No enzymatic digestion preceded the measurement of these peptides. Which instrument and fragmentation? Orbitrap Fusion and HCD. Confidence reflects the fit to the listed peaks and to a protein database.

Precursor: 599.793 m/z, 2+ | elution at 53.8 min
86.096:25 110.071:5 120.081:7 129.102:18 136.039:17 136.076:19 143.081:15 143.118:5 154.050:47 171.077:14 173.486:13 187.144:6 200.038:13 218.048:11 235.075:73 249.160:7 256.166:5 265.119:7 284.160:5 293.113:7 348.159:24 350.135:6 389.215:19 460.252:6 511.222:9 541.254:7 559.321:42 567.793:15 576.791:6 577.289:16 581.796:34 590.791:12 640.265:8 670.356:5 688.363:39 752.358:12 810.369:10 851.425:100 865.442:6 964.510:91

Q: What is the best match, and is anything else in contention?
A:
#1 SM(+15.99)IYEGIRDV	firm, 99%

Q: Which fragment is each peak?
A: 851.425 (y7); 964.510 (y8); 235.075 (b2); 559.321 (y5); 688.363 (y6); 86.096 (imm L/I); 348.159 (b3); 389.215 (y3); 136.076 (imm Y); 567.793 (p-64^2); 171.077 (b2-64); 590.791 (p-18^2); 810.369 (b7); 511.222 (b4); 640.265 (b5); 293.113 (internal YE); 541.254 (b9^2); 265.119 (internal YE-28); 350.135 (internal YEG); 284.160 (b3-64); 670.356 (y6-18)